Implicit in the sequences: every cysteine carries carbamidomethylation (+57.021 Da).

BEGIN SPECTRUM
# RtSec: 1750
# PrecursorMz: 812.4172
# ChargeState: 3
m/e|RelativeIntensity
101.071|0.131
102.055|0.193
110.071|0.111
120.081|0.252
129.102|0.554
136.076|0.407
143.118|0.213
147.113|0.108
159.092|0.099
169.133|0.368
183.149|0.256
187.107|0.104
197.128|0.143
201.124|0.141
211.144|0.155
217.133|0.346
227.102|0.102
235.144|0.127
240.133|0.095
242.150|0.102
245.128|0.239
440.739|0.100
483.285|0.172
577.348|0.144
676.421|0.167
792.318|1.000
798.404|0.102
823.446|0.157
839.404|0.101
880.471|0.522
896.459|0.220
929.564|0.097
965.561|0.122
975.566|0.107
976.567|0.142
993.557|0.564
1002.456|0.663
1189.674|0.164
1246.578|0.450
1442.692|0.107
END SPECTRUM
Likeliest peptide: AVVHGIVM[Oxidation]GIPVPFPIPESDGCK 0.90
Modifications: oxidation on M8
Mass error: -3.7 ppm
Explained intensity: 75%
Cleavages seen: 8 of 22
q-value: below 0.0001
Precursor neutral mass: 2434.230 Da
Stretches of unproven order: A1-I6, V7-M8, P11-V12, P13-F14, P15-I16, P17-C22
Assignments: 102.06: Imm-E, 110.07: Imm-H, 120.08: Imm-F, 129.10: y1-H2O, 143.12: a2, 147.11: y1, 169.13: internal PV-CO, 183.15: internal IP-CO, 197.13: internal PV, 211.14: internal IP, 217.13: internal PF-CO, 227.10: internal PE, 245.13: internal PF, 440.74: b9^2, 577.35: b6, 792.32: y7, 823.45: b8, 880.47: b9, 965.56: a10, 993.56: b10, 1002.46: y9, 1189.67: b12, 1246.58: y11, 1442.69: y13

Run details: The protease here was trypsin. The data come from Orbitrap Exploris 480.